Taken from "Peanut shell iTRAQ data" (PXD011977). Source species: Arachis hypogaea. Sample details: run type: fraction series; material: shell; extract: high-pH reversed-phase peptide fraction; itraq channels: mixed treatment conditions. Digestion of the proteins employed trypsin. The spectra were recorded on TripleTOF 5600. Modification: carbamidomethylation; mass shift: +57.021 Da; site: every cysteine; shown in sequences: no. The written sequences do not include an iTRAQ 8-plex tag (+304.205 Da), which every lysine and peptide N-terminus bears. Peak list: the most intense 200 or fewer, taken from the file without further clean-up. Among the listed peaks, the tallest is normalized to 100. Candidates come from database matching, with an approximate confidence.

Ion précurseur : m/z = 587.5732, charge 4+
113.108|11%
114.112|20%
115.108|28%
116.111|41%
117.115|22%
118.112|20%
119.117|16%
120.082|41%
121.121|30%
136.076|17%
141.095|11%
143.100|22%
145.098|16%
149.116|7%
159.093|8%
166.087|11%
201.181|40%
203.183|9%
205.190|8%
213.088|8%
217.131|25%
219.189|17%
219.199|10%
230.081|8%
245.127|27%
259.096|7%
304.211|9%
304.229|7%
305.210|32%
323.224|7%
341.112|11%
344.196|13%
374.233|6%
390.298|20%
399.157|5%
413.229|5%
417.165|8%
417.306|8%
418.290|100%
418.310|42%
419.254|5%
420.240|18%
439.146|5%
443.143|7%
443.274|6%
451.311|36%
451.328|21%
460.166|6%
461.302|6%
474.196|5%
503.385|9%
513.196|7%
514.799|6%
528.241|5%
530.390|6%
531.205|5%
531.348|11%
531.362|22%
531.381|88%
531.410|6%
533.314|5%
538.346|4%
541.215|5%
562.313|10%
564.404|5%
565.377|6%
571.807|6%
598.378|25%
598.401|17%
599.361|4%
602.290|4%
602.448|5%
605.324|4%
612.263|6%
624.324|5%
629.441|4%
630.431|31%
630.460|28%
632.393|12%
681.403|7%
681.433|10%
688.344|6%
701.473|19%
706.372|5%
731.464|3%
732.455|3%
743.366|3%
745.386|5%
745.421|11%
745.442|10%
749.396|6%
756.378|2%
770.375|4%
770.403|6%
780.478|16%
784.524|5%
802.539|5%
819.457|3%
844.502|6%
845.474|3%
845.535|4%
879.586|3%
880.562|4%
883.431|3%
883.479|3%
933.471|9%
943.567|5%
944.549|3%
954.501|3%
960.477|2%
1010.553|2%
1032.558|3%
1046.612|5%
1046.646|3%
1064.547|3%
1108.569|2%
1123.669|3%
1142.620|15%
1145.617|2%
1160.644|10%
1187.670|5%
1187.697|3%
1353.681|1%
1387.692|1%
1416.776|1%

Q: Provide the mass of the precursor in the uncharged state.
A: Take the m/z, subtract 1.00728, multiply what remains by 4, and you get 2346.264 Da.

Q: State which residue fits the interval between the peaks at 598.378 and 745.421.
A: The difference is 147.043, which corresponds to methionine (M) with oxidation, residue mass 147.035.

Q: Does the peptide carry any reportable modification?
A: Yes. Present: oxidation on M13.

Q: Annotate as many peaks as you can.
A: 451.311 is y1 +K | 598.378 is y2 +F | 745.421 is y3 +M[Oxidation] | 844.502 is y4 +V | 943.567 is y5 +V | 1187.670 is y7 +PF | 1416.776 is y9 +DN | 418.290 is b1 +L | 531.381 is b2 +L | 630.460 is b3 +V | 701.473 is b4 +A | 802.539 is b5 +T | 1046.612 is b7 +ED | 1160.644 is b8 +N | 681.433 is y3-CH4SO | 1123.669 is y7-CH4SO | 784.524 is b5-H2O | 1142.620 is b8-H2O | 1387.692 is b10-NH3 | 390.298 is a1 | 503.385 is a2 | 602.448 is a3 | 344.196 is int. PFV | 417.165 is int. ATED | 460.166 is int. TEDN | 474.196 is int. DNPF | 305.210 is cleaved tag | 113.108 is tag reporter | 114.112 is tag reporter | 115.108 is tag reporter | 116.111 is tag reporter | 117.115 is tag reporter | 118.112 is tag reporter | 119.117 is tag reporter | 121.121 is tag reporter

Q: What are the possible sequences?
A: LLVATEDNPFVVM[Oxidation]FK [near certain, 99%]

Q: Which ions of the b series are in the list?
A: b1, b2, b3, b4, b5, b7 and b8.

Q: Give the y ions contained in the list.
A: y1, y2, y3, y4, y5, y7 and y9.